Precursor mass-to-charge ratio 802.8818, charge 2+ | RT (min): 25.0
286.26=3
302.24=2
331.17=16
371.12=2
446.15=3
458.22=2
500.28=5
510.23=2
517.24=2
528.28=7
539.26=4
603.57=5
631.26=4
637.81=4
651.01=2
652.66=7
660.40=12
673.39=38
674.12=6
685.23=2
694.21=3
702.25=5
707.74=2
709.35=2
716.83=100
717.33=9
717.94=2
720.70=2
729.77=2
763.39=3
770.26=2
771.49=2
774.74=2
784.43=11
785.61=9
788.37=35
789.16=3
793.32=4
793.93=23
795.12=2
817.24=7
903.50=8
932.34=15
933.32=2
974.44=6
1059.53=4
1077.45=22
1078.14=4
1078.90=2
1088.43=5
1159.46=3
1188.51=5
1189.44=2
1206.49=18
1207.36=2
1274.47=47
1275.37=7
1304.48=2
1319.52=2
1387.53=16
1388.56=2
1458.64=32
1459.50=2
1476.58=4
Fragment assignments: 331.17 y(3) | 446.15 y(4) | 517.24 y(5) | 673.39 y(6) | 788.37 y(7) | 903.50 y(8) | 974.44 y(9) | 1077.45 y(10) | 539.26 y(10)^2 | 1206.49 y(11) | 660.40 y(12)^2 | 716.83 y(13)^2 | 528.28 b(5) | 631.26 b(6) | 702.25 b(7) | 817.24 b(8) | 932.34 b(9) | 1088.43 b(10) | 1159.46 b(11) | 1274.47 b(12) | 1387.53 b(13) | 1458.64 b(14) | 1059.53 y(10)-H2O | 1188.51 y(11)-H2O | 510.23 b(5)-H2O | 371.12 a(4) | 793.93 precursor-H2O^2 | 933.32 b(9) isotope | 1207.36 y(11) isotope | 1275.37 b(12) isotope | 1388.56 b(13) isotope | 1459.50 b(14) isotope
Interpretation: GDLLECADDRADLAK - 99%
Modifications: none; Molecular formula: C65H109N19O26S; Calculated mass: 1603.7512 Da; Mass error: -1.3 ppm; Explained intensity: 80%; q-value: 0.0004; Observed mass: 1603.749 Da; Stretches of unproven order: G1-D2

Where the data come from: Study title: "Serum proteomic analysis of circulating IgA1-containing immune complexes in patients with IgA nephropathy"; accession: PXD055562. The sample derives from Homo sapiens. Digested with trypsin. Source instrument: LTQ Orbitrap Velos. Fragment tolerance: 0.5 m/z.